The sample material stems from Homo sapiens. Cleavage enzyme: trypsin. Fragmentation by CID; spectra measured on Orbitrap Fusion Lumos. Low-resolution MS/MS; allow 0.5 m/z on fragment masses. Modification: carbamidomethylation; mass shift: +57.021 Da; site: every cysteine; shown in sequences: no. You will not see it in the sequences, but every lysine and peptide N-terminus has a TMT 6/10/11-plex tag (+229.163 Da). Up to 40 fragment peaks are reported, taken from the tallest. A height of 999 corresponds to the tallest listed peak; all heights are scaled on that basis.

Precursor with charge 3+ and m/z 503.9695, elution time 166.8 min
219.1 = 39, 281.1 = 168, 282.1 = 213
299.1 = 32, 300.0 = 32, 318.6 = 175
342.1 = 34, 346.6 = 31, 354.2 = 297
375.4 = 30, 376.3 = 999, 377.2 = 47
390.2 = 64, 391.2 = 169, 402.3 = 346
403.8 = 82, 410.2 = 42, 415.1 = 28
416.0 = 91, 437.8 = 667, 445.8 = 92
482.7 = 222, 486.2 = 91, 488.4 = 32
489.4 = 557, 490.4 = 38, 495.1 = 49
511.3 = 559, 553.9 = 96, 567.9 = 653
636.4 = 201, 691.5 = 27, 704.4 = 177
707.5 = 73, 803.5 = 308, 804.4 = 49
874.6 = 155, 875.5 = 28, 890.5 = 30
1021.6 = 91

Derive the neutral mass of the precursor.
The expression (m/z − 1.00728) × 3 evaluates to 1508.887 Da.

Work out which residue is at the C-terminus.
Lysine [K].

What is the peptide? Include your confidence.
VMPFVAM[Oxidation]IK - 0.99

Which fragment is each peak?
376.3 y1
489.4 y2
636.4 y3
707.5 y4
354.2 y4^2+
403.8 y5^2+
704.4 b4
803.5 b5
402.3 b5^2+
874.6 b6
437.8 b6^2+
1021.6 b7
511.3 b7^2+
567.9 b8^2+
377.2 y1 isotope
490.4 y2 isotope
804.4 b5 isotope
875.5 b6 isotope

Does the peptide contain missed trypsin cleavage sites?
The peptide contains none.